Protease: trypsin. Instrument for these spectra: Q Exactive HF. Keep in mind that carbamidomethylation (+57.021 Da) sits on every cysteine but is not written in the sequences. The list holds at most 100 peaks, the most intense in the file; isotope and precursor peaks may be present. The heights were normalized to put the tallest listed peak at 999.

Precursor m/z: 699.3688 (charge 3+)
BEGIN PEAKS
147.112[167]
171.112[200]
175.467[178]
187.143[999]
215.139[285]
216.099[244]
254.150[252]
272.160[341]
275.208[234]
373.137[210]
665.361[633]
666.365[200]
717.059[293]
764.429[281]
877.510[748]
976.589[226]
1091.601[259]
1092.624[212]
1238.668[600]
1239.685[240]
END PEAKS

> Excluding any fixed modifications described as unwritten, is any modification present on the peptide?
No reportable modification.

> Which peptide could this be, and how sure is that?
GITLTNEEFDVLVNEFKK (confidence 0.99)

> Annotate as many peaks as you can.
y(1)	147.112
b(2)	171.112
int IT-CO	187.143
int IT	215.139
int TN	216.099
b(3)-H2O	254.150
b(3)	272.160
y(2)	275.208
int NEE	373.137
y(5)	665.361
y(5) 13C	666.365
y(6)	764.429
y(7)	877.510
y(8)	976.589
y(9)	1091.601
y(10)	1238.668

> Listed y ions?
y1, y2, y5, y6, y7, y8, y9 and y10.

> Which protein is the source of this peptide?
YdbC family protein (IGS65_004240, A0AAX1K5E2), residues 53 to 70.

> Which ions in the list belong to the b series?
b2 and b3.